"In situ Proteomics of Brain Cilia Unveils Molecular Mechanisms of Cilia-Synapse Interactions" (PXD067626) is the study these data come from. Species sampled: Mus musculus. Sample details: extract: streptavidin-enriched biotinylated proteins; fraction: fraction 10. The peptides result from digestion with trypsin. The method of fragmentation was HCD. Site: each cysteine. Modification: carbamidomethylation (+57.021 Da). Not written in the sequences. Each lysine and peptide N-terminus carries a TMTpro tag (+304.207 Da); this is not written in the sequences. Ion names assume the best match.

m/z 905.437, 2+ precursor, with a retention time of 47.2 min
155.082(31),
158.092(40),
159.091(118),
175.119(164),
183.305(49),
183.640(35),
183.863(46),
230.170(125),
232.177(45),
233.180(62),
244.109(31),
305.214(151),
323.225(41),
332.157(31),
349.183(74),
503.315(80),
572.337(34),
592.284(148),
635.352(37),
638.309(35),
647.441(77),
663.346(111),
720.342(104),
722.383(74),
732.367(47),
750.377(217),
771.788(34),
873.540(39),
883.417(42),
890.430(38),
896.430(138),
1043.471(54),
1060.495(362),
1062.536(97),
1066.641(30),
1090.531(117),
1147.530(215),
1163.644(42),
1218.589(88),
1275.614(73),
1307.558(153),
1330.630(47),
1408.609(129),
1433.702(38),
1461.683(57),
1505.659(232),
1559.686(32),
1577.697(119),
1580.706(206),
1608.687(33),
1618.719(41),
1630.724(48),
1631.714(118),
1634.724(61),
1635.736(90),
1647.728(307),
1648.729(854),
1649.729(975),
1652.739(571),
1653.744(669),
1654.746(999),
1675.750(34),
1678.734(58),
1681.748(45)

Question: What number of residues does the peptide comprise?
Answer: The peptide has 13 residues.

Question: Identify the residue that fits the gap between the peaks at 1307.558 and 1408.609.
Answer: Measured gap 101.051 versus residue mass 101.048: a match to threonine (T).

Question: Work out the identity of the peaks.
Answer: {"1060.495": "y9", "750.377": "b4", "1147.530": "y10", "175.119": "y1", "1307.558": "y11", "305.214": "whole tag", "592.284": "y5", "896.430": "p-H2O^2", "1408.609": "y12", "159.091": "immonium W", "1090.531": "b7", "663.346": "b3", "720.342": "y6", "1062.536": "a7", "1218.589": "b8", "503.315": "b2", "722.383": "a4", "349.183": "y3", "1275.614": "b9", "1461.683": "b10", "1043.471": "y9-NH3", "732.367": "b4-H2O", "1618.719": "b12-NH3", "158.092": "y1-NH3", "1433.702": "a10", "635.352": "a3", "332.157": "y3-NH3"}

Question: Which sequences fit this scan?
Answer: PTCSPGWQGWSSR (99%)

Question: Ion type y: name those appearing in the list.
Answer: y1, y3, y5, y6, y9, y10, y11 and y12.

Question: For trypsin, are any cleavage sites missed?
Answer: No, none.

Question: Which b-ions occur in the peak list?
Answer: b2, b3, b4, b7, b8, b9 and b10.